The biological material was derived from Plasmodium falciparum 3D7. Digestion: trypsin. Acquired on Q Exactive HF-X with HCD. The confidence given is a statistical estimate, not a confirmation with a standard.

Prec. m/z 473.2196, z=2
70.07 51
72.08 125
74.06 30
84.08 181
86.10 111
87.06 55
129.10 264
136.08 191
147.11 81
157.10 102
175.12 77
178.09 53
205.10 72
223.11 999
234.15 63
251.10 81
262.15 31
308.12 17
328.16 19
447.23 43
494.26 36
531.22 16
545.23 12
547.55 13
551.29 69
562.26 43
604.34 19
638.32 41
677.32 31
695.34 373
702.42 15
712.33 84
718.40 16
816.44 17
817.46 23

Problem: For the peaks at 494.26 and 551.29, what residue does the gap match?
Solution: Difference 57.03, in line with glycine (G) (residue mass 57.02).

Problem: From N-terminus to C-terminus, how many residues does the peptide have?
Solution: Residue count: 9.

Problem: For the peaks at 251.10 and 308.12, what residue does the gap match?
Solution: For a gap of 57.02, the match is glycine (G), with residue mass 57.02.

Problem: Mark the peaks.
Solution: 147.11 = y1 | 234.15 = y2 | 494.26 = y4 | 551.29 = y5 | 638.32 = y6 | 695.34 = y7 | 251.10 = b2 | 308.12 = b3 | 129.10 = y1-H2O | 677.32 = y7-H2O | 531.22 = b6-H2O | 223.11 = a2 | 70.07 = immonium P | 84.08 = immonium K-NH3 | 136.08 = immonium Y

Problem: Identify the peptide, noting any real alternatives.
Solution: SYGSGPYSK (prob. 0.99)

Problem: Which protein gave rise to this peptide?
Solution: 26S protease regulatory subunit 7, putative (PF3D7_1311500, Q8IEK3), residues 22 to 30.

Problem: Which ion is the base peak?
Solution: The ion observed at m/z 223.11 is a2. It represents the first 2 residues (SY), charge 1+, minus CO.

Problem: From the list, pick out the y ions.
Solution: y1, y2, y4, y5, y6 and y7.